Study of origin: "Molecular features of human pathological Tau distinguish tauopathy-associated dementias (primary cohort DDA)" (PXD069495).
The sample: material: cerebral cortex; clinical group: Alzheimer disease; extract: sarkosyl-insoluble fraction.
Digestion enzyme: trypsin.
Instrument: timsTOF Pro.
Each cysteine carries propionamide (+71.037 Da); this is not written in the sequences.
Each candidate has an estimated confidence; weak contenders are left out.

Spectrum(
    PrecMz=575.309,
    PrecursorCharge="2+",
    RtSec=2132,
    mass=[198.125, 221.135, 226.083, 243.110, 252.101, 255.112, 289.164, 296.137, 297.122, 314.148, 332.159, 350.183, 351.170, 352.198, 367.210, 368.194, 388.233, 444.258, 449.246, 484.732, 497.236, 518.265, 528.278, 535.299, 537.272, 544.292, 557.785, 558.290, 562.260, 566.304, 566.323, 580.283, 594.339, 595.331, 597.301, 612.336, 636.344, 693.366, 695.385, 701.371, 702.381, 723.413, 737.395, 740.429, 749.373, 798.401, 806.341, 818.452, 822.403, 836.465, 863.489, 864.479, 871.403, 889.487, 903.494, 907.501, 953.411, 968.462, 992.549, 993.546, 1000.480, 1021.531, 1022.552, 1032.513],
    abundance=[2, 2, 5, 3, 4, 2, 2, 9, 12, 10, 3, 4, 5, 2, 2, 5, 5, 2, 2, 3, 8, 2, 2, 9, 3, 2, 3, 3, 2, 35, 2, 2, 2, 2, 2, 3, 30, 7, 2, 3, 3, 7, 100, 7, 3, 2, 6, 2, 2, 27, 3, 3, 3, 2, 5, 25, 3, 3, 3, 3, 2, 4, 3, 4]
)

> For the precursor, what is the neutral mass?
Mass (neutral) 1148.603 Da, computed as (m/z − 1.00728) × 2.

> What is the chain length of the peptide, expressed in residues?
Length: 10 residues.

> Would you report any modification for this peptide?
None.

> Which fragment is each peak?
737.395 [y6+] | 566.304 [p-H2O++] | 636.344 [y5+] | 836.465 [y7+] | 907.501 [y8+] | 297.122 [b3-NH3+] | 314.148 [b3+] | 535.299 [y4+] | 296.137 [b3-H2O+] | 497.236 [b5-NH3+] | 388.233 [y3+] | 226.083 [b2-NH3+] | 1021.531 [y9+] | 243.110 [b2+] | 518.265 [y4-NH3+] | 289.164 [y2+] | 889.487 [y8-H2O+] | 818.452 [y7-H2O+] | 597.301 [b6-H2O+]

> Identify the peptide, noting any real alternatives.
  QNAVTTFVNR [99%]

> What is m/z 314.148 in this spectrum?
m/z 314.148 corresponds to b3+, i.e. the first 3 residues (QNA), charge 1+.